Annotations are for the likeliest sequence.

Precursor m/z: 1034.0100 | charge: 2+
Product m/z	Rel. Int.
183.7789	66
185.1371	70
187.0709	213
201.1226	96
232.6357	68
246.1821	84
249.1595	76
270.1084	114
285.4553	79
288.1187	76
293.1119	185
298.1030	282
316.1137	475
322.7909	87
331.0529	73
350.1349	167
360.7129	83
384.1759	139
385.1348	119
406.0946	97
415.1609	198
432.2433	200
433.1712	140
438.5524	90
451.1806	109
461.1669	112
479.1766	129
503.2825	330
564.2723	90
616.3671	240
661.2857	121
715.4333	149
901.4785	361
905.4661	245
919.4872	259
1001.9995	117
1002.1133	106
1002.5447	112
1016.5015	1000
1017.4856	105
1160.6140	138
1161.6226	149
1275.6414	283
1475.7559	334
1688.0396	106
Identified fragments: y2 +VK at 246.1821 | y4 +GE at 432.2433 | y5 +A at 503.2825 | y6 +I at 616.3671 | y7 +V at 715.4333 | y10 +TGE at 1002.5447 | y12 +GT at 1160.6140 | y13 +D at 1275.6414 | y15 +SI at 1475.7559 | b2 +EG at 187.0709 | b3 +E at 316.1137 | b4 +Y at 479.1766 | b3-H2O at 298.1030 | b4-H2O at 461.1669 | b6-H2O at 661.2857 | a3 at 288.1187 | a4 at 451.1806 | int. IS at 201.1226 | int. EY at 293.1119 | int. GEY at 350.1349 | y12 isotope at 1161.6226
Best hit: EGEYISIDGTTGEVIAGEVK
Confidence: secure
PTMs: none
Precursor error: -0.0 ppm
Backbone bonds with an ion: 12 of 19
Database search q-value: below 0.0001
Protein match: Pyruvate, phosphate dikinase (ppd, Q8KBV0)
Location: 520-539
Neutral mass: 2066.005 Da
Order taken from the database: E1-G2, S6-I7, G9-T10, T11-E13, G17-E18, V19-K20

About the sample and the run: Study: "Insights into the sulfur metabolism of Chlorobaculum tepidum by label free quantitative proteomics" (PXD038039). Taxonomy: Chlorobaculum tepidum TLS. The sample: material: whole cell lysate; time: 20 hours post incubation. Cleavage enzyme: trypsin. Spectra were acquired by HCD fragmentation.